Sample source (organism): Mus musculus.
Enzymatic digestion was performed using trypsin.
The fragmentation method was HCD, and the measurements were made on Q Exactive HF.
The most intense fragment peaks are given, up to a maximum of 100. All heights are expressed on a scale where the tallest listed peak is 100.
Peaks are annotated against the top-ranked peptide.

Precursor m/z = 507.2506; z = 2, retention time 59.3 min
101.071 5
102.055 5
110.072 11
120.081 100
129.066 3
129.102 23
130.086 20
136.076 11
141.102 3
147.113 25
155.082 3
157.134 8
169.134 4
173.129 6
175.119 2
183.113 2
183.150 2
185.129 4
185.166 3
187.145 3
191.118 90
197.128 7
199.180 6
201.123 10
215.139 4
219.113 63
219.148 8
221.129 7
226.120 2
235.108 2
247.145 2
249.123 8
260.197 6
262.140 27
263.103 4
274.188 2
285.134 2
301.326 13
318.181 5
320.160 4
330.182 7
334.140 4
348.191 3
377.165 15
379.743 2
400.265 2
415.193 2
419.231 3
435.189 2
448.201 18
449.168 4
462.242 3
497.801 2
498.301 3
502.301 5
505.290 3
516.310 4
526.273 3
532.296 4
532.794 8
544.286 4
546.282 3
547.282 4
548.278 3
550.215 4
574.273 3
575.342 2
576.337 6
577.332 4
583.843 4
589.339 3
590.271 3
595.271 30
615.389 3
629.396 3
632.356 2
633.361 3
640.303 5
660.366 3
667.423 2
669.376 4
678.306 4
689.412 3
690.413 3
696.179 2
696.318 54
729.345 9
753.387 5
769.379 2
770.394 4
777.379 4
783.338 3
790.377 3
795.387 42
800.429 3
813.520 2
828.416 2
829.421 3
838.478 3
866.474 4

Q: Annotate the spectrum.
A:
147.11 y(1)
262.14 y(2)
377.17 y(3)
448.20 y(4)
595.27 y(5)
696.32 y(6)
795.39 y(7)
219.11 b(2)
318.18 b(3)
419.23 b(4)
129.10 y(1)-H2O
130.09 y(1)-NH3
678.31 y(6)-H2O
777.38 y(7)-H2O
191.12 a(2)
173.13 int(VT-CO)
183.11 int(VT-H2O)
201.12 int(VT)
219.15 int(FV-CO)
221.13 int(TF-CO)
247.15 int(FV)
249.12 int(TF)
320.16 int(TFA)
330.18 int(FVT-H2O)
334.14 int(FAD)
348.19 int(FVT)
435.19 int(TFAD)
449.17 int(FADD)
120.08 imm F

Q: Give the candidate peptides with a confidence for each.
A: {"AFVTFADDK": "99%"}